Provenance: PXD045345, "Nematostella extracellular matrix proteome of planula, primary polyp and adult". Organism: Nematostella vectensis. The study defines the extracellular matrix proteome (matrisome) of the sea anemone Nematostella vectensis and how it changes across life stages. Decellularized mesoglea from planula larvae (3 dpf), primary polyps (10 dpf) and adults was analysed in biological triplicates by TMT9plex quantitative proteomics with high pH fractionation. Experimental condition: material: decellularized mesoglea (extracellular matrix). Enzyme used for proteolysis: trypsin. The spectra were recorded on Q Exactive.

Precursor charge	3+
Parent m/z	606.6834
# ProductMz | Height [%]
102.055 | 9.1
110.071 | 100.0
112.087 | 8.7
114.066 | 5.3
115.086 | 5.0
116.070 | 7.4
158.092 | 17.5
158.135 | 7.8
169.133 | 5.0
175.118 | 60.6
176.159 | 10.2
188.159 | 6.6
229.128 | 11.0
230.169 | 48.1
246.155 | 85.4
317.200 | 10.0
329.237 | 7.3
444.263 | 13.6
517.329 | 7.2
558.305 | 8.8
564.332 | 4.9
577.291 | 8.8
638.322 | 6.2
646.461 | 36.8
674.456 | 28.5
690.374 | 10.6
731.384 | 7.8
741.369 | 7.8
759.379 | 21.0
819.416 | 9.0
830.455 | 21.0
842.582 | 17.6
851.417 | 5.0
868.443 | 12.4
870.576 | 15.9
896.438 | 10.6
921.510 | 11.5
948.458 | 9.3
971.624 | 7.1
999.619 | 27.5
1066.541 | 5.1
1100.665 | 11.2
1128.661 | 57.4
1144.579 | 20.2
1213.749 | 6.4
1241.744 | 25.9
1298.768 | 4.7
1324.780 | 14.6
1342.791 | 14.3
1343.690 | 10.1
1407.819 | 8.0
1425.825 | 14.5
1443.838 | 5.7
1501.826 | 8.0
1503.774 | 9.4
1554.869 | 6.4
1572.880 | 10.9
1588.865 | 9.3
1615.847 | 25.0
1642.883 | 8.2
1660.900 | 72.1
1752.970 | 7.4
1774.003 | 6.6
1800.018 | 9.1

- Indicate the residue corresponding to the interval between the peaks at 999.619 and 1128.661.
  With a residue mass of 129.043, glutamate (E) matches the gap of 129.042.

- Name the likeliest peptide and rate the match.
  * (tmt)-SK(tmt)PVEELTTEAR: firm

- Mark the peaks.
  y1 at 175.12; y2 at 246.16; y5 at 577.29; y6 at 690.37; y7 at 819.42; y8 at 948.46; y10 at 1144.58; y11 at 1501.83; b1 at 317.20; b2 at 674.46; b4 at 870.58; b5 at 999.62; b6 at 1128.66; b7 at 1241.74; b8 at 1342.79; b9 at 1443.84; b10 at 1572.88; y1-NH3 at 158.09; y2-NH3 at 229.13; b8-H2O at 1324.78; b9-H2O at 1425.83; b10-H2O at 1554.87; a2 at 646.46; a4 at 842.58; a5 at 971.62; a6 at 1100.67; a7 at 1213.75; E immonium at 102.06; R-NH3 immonium at 112.09; cleaved tag at 230.17

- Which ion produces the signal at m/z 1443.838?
  Peak m/z 1443.838 -> b9: the first 9 residues (SKPVEELTT), charge 1+.

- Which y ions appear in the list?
  y1, y2, y5, y6, y7, y8, y10 and y11.